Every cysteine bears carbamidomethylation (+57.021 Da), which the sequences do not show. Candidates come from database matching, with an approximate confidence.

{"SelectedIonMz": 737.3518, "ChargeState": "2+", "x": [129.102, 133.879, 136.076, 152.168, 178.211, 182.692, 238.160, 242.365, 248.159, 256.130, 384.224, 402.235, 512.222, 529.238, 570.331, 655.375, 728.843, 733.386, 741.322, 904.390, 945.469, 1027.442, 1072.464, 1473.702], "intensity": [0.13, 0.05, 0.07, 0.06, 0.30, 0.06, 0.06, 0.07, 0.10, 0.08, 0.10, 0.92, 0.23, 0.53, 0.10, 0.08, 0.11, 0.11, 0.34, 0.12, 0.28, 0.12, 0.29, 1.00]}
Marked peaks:
* 248.159 = y2
* 402.235 = y4
* 570.331 = y6
* 733.386 = y7
* 945.469 = y9
* 529.238 = b4
* 741.322 = b6
* 904.390 = b7
* 1072.464 = b9
* 129.102 = y1-H2O
* 384.224 = y4-H2O
* 728.843 = prec-NH3 2+
* 1473.702 = prec
* 256.130 = internal-PGT
* 136.076 = Imm-Y
Best candidate: [Carbamyl]-RVDDPDYPAPGTK
Probability: 35%
Alternatives: other, 65%
Precursor neutral mass: 1472.689 Da

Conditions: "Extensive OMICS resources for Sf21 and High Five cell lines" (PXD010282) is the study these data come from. Organisms in this study: Spodoptera frugiperda and Trichoplusia ni. Sample conditions: strain: High Five; material: cells; extract: tryptic peptides, high pH reversed-phase prefractionated; method: MaxQuant Andromeda peak list, HCD FTMS. Digestion: trypsin. These are deconvoluted peaks, so an ion of higher charge, the precursor included, can appear at its 1+ m/z.